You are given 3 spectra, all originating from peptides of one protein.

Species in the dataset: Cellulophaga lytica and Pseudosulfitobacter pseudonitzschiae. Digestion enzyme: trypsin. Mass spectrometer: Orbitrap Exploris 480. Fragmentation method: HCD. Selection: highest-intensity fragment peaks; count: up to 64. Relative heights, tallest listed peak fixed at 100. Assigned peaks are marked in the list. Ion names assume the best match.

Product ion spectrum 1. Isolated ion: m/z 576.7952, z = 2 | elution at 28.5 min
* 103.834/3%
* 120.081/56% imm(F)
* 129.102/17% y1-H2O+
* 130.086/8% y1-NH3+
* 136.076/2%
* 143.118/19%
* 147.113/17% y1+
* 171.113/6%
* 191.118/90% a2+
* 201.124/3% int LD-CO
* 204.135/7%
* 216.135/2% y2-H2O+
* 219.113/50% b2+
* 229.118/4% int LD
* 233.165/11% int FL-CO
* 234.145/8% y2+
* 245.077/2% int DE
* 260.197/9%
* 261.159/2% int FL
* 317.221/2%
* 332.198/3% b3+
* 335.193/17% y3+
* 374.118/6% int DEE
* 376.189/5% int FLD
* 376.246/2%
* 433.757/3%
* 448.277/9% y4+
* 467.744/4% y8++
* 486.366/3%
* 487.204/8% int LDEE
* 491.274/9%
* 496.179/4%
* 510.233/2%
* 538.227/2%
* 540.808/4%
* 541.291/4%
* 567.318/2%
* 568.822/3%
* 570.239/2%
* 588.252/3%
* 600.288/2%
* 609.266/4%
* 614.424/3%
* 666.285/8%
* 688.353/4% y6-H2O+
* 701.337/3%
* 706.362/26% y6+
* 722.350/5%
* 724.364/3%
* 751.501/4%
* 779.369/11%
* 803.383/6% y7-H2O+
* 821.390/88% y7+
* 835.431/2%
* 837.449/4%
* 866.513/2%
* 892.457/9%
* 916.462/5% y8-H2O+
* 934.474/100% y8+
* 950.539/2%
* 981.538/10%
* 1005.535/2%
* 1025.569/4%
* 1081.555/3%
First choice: AFLDEELTSK [99%]
Likely also present: KGEFVYLIGK/2 at m/z 577.34, with y2+ 204.135, y3+ 317.221, b6+ 724.364, b7+ 837.449, b8+ 950.539, y9+ 1025.569

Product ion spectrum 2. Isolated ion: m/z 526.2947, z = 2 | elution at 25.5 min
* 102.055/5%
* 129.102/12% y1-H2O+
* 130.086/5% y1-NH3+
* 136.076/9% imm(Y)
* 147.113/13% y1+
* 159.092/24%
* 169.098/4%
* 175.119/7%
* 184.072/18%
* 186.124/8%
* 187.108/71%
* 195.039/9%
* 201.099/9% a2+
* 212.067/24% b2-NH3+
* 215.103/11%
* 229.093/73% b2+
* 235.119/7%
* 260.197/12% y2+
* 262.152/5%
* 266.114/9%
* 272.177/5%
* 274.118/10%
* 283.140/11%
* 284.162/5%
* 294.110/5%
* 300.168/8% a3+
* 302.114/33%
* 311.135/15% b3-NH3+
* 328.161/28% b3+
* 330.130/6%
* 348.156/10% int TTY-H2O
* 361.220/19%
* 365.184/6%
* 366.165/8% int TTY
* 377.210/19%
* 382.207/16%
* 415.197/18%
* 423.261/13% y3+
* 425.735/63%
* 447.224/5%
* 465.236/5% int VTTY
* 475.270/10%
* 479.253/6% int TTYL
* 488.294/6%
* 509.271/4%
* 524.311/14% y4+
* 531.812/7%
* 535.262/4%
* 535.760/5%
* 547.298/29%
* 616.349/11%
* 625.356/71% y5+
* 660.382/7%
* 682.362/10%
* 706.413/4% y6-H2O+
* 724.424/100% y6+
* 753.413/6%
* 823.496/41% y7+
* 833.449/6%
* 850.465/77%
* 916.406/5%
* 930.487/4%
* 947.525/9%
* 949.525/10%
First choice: NNVVTTYLK [99%]
Likely also present: DVDWLVPHQANKR/3 at m/z 526.61, with y1+ 175.119, b2+ 215.103, b3+ 330.130, y4+ 488.294, y5+ 616.349, y6+ 753.413, y7+ 850.465

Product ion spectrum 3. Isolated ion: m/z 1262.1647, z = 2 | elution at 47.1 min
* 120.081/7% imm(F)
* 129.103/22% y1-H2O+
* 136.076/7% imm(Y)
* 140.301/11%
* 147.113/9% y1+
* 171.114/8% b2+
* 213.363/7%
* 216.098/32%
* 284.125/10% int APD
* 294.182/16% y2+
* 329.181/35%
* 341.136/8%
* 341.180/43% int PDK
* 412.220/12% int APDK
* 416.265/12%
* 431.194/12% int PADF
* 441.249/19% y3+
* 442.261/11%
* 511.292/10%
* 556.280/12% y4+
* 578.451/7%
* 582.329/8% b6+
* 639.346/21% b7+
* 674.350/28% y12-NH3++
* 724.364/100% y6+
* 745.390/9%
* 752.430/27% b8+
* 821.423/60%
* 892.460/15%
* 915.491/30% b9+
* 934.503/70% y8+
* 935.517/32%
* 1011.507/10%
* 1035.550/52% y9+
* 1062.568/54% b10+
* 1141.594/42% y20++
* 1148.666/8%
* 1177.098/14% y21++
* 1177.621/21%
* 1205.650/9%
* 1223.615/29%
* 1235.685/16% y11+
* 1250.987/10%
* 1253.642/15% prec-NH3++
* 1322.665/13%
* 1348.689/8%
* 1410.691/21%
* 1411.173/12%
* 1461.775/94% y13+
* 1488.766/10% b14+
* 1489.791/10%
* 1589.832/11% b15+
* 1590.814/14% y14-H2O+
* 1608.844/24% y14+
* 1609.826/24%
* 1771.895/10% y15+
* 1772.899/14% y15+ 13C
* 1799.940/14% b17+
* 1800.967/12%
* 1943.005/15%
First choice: GLAPDKGLYFPESITPLPADFFK [99%]

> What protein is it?
Threonine synthase (Celly_0286, F0RH83, Cellulophaga lytica).

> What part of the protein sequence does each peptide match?
GLAPDKGLYFPESITPLPADFFK (22-44), AFLDEELTSK (198-207), NNVVTTYLK (277-285).

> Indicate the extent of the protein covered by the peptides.
Residues covered: 42; residues in the protein: 431; coverage: 10%.